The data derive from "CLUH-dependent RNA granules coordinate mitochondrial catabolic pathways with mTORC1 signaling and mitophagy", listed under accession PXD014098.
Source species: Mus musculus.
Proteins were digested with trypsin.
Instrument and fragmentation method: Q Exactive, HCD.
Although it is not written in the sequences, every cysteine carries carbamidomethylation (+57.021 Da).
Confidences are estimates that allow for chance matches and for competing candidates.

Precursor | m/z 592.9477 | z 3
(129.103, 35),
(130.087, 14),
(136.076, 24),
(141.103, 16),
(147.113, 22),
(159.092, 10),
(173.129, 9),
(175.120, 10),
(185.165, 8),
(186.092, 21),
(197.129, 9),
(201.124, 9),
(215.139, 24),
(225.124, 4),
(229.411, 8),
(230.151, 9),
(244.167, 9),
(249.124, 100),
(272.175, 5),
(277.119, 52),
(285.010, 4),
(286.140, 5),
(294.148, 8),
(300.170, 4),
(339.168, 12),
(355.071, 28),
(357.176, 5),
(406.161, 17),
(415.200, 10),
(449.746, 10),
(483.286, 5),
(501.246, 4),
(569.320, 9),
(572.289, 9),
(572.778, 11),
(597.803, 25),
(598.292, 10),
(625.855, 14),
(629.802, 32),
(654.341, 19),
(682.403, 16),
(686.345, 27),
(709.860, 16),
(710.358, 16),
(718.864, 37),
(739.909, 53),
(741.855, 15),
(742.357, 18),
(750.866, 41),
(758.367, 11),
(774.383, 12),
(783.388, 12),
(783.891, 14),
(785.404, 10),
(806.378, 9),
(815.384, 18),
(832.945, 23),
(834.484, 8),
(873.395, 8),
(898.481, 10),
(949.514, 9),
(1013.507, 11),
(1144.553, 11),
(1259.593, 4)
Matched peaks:
147.11  y1 +K
294.15  y2 +M(+15.99)
785.40  y6
898.48  y7 +L
449.75  y7²⁺
1013.51  y8 +D
1144.55  y9 +M
572.78  y9²⁺
629.80  y10²⁺ +N
686.35  y11²⁺ +L
750.87  y12²⁺ +E
815.38  y13²⁺ +E
277.12  b2 +FE
406.16  b3 +E
742.36  b12²⁺
129.10  y1-H2O
130.09  y1-NH3
230.15  y2-CH4SO
834.48  y7-CH4SO
949.51  y8-CH4SO
597.80  y10-CH4SO²⁺
654.34  y11-CH4SO²⁺
718.86  y12-CH4SO²⁺
741.86  y12-H2O²⁺
783.39  y13-CH4SO²⁺
806.38  y13-H2O²⁺
249.12  a2
339.17  int. ELN-H2O
357.18  int. ELN
783.89  y13-CH4SO²⁺ iso1
Suggested sequence: FEELNMDLFRSTM(+15.99)K
Confidence: high, 99%
Formula: C77H121N19O25S2 | Theoretical neutral mass: 1775.8222 Da | Share of listed intensity explained: 59% | Cleavages seen: 10 of 13 | Taxon: Mus musculus | Neutral mass: 1775.821 Da